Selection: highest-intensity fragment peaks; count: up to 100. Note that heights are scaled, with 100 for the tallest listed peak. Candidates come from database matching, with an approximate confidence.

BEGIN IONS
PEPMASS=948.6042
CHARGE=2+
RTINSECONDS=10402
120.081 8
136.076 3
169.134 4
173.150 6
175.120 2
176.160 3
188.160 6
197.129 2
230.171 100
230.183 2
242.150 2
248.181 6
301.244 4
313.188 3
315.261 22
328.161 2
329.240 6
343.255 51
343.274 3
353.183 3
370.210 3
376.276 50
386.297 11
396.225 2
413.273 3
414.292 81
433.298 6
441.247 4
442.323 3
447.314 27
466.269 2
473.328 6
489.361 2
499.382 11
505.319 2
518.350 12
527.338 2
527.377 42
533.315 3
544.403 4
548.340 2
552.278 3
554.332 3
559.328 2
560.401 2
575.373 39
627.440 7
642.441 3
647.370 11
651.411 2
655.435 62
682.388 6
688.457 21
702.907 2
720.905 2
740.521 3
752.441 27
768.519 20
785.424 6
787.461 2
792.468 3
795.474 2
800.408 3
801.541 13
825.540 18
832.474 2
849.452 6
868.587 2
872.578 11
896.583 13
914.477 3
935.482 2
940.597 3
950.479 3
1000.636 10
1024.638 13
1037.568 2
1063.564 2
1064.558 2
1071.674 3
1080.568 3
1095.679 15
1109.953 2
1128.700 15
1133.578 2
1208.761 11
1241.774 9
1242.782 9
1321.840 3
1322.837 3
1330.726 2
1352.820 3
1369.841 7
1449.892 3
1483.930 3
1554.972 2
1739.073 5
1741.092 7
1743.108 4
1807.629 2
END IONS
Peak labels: 376.276 = y(1) +K[TMT6plex], 447.314 = y(2) +A, 518.350 = y(3) +A, 575.373 = y(4) +G, 688.457 = y(5) +L, 801.541 = y(6) +L, 872.578 = y(7) +A, 1000.636 = y(8) +Q, 1071.674 = y(9) +A, 1128.700 = y(10) +G, 1241.774 = y(11) +L, 1369.841 = y(12) +Q, 343.255 = b(1) +[TMT6plex]-L, 414.292 = b(2) +A, 527.377 = b(3) +I, 655.435 = b(4) +Q, 768.519 = b(5) +L, 825.540 = b(6) +G, 896.583 = b(7) +A, 1024.638 = b(8) +Q, 1095.679 = b(9) +A, 1208.761 = b(10) +L, 1321.840 = b(11) +L, 1449.892 = b(13) +GA, 1352.820 = y(12)-NH3, 315.261 = a(1), 386.297 = a(2), 499.382 = a(3), 627.440 = a(4), 740.521 = a(5), 868.587 = a(7), 242.150 = internal-IQ, 313.188 = internal-AIQ, 328.161 = internal-GAQA, 370.210 = internal-QLGA, 230.171 = intact tag, 1242.782 = y(11) iso1, 1322.837 = b(11) iso1
Sequence: [TMT6plex]-LAIQLGAQALLGAAK[TMT6plex] - almost certain
Chemical formula: C81[13C]8H156N20[15N]2O22; Theoretical neutral mass: 1895.1974 Da; Precursor error: -1.9 ppm; Explained intensity: 76%; Bonds covered: 14 of 14; Source protein: Pyrroline-5-carboxylate reductase 2 (PYCR2, Q96C36); Position in protein: 201-215; Protein's organism: Homo sapiens; Stretches of unproven order: none

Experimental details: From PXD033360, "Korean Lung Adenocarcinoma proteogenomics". The analysed material came from Homo sapiens. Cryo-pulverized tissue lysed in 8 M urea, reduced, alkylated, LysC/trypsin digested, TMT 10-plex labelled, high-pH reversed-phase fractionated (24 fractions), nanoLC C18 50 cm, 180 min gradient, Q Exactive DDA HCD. Sample details: material: lung tissue; clinical group: never-smoker lung adenocarcinoma without EGFR or ALK alteration; extract: tryptic peptides, high-pH reversed-phase fraction, global proteome; fraction: 16. Digestion: trypsin. Instrument and fragmentation method: Q Exactive, HCD.